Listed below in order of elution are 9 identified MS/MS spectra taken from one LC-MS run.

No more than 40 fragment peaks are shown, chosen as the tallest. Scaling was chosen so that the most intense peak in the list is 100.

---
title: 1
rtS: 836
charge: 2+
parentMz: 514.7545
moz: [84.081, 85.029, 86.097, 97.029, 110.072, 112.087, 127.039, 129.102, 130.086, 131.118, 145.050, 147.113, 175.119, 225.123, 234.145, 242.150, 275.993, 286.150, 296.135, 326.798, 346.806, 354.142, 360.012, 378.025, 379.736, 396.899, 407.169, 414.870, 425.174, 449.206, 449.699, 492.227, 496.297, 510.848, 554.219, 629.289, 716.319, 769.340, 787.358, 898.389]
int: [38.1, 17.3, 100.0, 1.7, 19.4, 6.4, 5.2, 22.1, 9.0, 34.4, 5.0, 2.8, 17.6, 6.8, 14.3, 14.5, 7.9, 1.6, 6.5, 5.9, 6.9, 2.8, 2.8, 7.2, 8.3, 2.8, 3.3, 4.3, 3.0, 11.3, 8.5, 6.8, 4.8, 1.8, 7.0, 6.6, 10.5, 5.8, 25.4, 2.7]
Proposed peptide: LQASHEESK (almost certain)
Molecular formula: C42H69N13O17 | Intensity explained: 67%
Annotated peaks: y1 at 147.113, y2 at 234.145, y4 at 492.227, y5 at 629.289, y6 at 716.319, y7 at 787.358, b2 at 242.150, y1-H2O at 129.102, y1-NH3 at 130.086, y7-H2O at 769.340, y8-NH3 at 898.389, y8-H2O²⁺ at 449.206, y8-NH3²⁺ at 449.699, b2-NH3 at 225.123, internal-ASH at 296.135, internal-SHE at 354.142, K-NH3 immonium at 84.081, L/I immonium at 86.097, H immonium at 110.072

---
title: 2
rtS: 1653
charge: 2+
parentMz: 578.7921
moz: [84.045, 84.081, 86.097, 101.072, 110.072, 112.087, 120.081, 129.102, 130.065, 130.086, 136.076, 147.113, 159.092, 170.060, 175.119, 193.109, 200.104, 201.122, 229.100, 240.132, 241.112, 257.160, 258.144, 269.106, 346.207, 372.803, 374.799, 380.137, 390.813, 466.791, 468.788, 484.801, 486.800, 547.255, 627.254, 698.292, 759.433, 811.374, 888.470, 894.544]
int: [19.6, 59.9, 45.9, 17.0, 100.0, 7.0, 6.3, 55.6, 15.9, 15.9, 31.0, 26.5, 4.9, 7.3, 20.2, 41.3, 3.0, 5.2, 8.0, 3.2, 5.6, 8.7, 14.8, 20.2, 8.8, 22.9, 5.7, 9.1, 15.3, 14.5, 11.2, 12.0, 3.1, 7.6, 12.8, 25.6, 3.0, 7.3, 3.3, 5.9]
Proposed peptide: HMESAAALAQK (almost certain)
Molecular formula: C48H81N15O16S | Intensity explained: 65%
Annotated peaks: y1 at 147.113, y3 at 346.207, y8 at 759.433, y9 at 888.470, b2 at 269.106, b6 at 627.254, b7 at 698.292, b8 at 811.374, y1-H2O at 129.102, y1-NH3 at 130.086, y2-H2O at 257.160, y2-NH3 at 258.144, b3-H2O at 380.137, a2 at 241.112, internal-AQ at 200.104, E-H2O immonium at 84.045, K-NH3 immonium at 84.081, L/I immonium at 86.097, Q immonium at 101.072, H immonium at 110.072

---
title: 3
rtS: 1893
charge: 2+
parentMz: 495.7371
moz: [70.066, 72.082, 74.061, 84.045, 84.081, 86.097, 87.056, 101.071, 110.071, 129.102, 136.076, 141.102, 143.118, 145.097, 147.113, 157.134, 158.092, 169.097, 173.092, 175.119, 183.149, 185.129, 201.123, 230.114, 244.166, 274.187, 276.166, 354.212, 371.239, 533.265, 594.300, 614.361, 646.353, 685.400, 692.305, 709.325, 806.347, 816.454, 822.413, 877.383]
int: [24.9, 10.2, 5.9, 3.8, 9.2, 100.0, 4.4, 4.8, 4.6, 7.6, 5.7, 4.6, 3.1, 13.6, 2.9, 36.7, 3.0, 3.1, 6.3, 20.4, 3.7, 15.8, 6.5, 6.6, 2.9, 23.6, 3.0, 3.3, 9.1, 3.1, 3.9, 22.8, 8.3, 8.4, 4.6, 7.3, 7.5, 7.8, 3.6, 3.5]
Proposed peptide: LANGMDDVR (almost certain)
Molecular formula: C39H67N13O15S | Intensity explained: 53%
Annotated peaks: y1 at 175.119, y2 at 274.187, y6 at 692.305, y7 at 806.347, y8 at 877.383, b2 at 185.129, y1-NH3 at 158.092, a2 at 157.134, V immonium at 72.082, L/I immonium at 86.097, N immonium at 87.056

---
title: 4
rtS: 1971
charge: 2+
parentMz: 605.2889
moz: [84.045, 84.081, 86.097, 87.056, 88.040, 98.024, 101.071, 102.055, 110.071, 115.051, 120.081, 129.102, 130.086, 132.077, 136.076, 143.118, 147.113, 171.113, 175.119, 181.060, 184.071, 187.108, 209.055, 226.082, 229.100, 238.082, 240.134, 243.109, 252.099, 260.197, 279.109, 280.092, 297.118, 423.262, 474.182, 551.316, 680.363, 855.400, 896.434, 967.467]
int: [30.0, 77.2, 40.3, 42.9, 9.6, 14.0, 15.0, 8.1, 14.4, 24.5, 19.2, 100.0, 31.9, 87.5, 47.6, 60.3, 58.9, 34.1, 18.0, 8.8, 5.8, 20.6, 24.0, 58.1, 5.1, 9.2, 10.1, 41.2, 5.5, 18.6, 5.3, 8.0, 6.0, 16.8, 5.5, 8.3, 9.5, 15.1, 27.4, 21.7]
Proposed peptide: NQASEEQYLK (almost certain)
Molecular formula: C51H80N14O20 | Intensity explained: 62%
Annotated peaks: y1 at 147.113, y2 at 260.197, y3 at 423.262, y4 at 551.316, y5 at 680.363, y7 at 896.434, y8 at 967.467, b2 at 243.109, y1-H2O at 129.102, y1-NH3 at 130.086, b2-NH3 at 226.082, b3-NH3 at 297.118, a1 at 87.056, internal-SEEQ at 474.182, E-H2O immonium at 84.045, K-NH3 immonium at 84.081, L/I immonium at 86.097, Q immonium at 101.071, E immonium at 102.055, Y immonium at 136.076

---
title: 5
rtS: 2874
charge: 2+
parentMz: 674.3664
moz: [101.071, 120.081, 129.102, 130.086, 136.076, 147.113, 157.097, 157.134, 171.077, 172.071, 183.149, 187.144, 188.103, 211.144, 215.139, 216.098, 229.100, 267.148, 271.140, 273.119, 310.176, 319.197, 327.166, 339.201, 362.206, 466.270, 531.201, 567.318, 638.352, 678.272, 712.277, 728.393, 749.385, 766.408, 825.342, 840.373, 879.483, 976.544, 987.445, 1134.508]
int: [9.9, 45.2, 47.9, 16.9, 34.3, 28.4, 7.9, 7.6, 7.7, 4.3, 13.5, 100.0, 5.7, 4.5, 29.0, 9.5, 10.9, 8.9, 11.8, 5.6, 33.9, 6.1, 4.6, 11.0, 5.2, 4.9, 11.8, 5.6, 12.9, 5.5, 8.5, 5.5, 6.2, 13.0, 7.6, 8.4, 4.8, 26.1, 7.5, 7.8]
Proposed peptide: VGNTPIQATFTAK (almost certain)
Molecular formula: C60H98N16O19 | Intensity explained: 43%
Annotated peaks: y1 at 147.113, y3 at 319.197, y4 at 466.270, y5 at 567.318, y6 at 638.352, y7 at 766.408, y9 at 976.544, b2 at 157.097, b3 at 271.140, y1-NH3 at 130.086, y7-NH3 at 749.385, a2 at 129.102, internal-GNT at 273.119, internal-PIQ at 339.201, Q immonium at 101.071, F immonium at 120.081

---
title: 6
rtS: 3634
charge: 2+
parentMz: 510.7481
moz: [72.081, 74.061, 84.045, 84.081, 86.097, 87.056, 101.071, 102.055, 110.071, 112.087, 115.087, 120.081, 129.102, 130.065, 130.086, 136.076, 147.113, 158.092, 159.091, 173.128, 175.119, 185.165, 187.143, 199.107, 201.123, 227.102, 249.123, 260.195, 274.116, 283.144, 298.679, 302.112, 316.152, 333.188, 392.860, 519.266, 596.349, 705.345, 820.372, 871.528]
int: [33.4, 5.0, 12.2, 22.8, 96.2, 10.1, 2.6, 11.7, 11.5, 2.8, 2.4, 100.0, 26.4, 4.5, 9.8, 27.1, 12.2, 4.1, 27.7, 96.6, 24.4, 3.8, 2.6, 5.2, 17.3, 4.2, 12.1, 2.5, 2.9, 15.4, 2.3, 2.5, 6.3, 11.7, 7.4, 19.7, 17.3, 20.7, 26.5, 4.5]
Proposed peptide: SLDWWGTR (almost certain)
Molecular formula: C47H65N13O13 | Intensity explained: 50%
Annotated peaks: y1 at 175.119, y3 at 333.188, y4 at 519.266, y5 at 705.345, y6 at 820.372, b2 at 201.123, b3 at 316.152, y1-NH3 at 158.092, a2 at 173.128, internal-DW-CO at 274.116, internal-DW at 302.112, T immonium at 74.061, L/I immonium at 86.097, R-NH3 immonium at 112.087, W immonium at 159.091

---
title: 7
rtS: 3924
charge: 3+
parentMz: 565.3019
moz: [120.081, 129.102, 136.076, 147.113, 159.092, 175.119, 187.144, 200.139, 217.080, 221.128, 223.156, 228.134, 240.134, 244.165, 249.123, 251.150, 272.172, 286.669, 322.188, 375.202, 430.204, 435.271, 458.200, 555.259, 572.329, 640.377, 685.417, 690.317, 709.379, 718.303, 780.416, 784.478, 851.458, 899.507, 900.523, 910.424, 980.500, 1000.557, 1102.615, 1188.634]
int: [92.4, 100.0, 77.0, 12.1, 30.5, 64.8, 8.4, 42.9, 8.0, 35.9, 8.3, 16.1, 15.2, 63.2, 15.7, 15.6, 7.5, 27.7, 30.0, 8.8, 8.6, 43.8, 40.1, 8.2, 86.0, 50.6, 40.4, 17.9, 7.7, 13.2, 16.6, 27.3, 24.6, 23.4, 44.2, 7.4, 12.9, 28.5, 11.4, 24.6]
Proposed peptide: KETFSTTDVLHIFR (almost certain)
Molecular formula: C77H120N20O23 | Intensity explained: 49%
Annotated peaks: y1 at 175.119, y2 at 322.188, y3 at 435.271, y4 at 572.329, y4²⁺ at 286.669, y5 at 685.417, y6 at 784.478, y7 at 899.507, y8 at 1000.557, y10 at 1188.634, b8 at 910.424, b2-H2O at 240.134, internal-TD at 217.080, internal-TF-CO at 221.128, internal-LH-CO at 223.156, internal-TF at 249.123, internal-LH at 251.150, F immonium at 120.081

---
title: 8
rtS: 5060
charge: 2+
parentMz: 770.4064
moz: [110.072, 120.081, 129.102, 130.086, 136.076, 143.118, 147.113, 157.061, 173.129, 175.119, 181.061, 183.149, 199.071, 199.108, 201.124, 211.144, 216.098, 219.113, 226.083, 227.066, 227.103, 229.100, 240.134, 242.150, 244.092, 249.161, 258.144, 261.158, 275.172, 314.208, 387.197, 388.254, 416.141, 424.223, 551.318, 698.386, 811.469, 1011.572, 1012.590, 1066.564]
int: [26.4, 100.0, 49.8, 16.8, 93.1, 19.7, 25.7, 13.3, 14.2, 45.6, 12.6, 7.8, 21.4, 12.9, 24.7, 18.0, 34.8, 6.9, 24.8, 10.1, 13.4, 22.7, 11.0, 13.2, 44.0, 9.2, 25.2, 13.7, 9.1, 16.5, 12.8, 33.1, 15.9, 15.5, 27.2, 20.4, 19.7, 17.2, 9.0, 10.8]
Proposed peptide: NEDGISILFYLQK (almost certain)
Molecular formula: C71H110N16O22 | Intensity explained: 69%
Annotated peaks: y1 at 147.113, y2 at 275.172, y3 at 388.254, y4 at 551.318, y5 at 698.386, y6 at 811.469, b2 at 244.092, b4 at 416.141, y1-H2O at 129.102, y1-NH3 at 130.086, y2-NH3 at 258.144, b2-H2O at 226.083, b2-NH3 at 227.066, a2 at 216.098, internal-IS-CO at 173.129, internal-IS at 201.124, internal-LQ at 242.150, internal-LF at 261.158, internal-ISI at 314.208, internal-LFY at 424.223, F immonium at 120.081, Y immonium at 136.076

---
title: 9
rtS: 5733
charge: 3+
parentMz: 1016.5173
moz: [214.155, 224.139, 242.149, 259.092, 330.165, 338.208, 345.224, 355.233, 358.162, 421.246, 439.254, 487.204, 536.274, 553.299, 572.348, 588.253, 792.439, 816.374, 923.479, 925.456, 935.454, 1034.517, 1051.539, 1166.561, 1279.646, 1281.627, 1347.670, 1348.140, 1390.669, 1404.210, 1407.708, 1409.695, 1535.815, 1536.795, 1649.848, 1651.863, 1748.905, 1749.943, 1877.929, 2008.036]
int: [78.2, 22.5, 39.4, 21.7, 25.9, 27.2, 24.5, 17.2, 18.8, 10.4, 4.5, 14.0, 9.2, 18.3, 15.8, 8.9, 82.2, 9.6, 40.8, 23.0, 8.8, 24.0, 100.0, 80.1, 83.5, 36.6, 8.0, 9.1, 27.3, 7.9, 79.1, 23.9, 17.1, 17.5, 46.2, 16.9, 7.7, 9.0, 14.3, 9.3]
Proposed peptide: QLLTDLEEVEEVNKQLDQMGYNIGIR (almost certain)
Molecular formula: C131H215N35O46S | Intensity explained: 87%
Annotated peaks: y3 at 345.224, y5 at 572.348, y7 at 792.439, y8 at 923.479, y9 at 1051.539, y10 at 1166.561, y11 at 1279.646, y12 at 1407.708, y13 at 1535.815, y14 at 1649.848, y15 at 1748.905, y16 at 1877.929, b2 at 242.149, b3 at 355.233, y9-NH3 at 1034.517, y12-NH3 at 1390.669, b2-H2O at 224.139, b3-NH3 at 338.208, b4-NH3 at 439.254, b5-H2O at 553.299, b8-NH3 at 925.456, b11-H2O at 1281.627, a2 at 214.155, internal-EE at 259.092, internal-LTD at 330.165, internal-DLE at 358.162, internal-DLEE at 487.204

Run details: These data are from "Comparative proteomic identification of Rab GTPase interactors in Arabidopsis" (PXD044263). Species sampled: Arabidopsis thaliana. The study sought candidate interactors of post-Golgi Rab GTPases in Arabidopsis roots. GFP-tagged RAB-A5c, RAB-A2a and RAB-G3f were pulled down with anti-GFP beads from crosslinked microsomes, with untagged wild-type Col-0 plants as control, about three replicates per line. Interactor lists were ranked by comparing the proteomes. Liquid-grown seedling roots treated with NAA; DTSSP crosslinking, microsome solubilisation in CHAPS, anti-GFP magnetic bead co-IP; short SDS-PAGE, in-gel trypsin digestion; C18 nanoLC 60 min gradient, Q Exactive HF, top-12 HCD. Proteolysis: trypsin.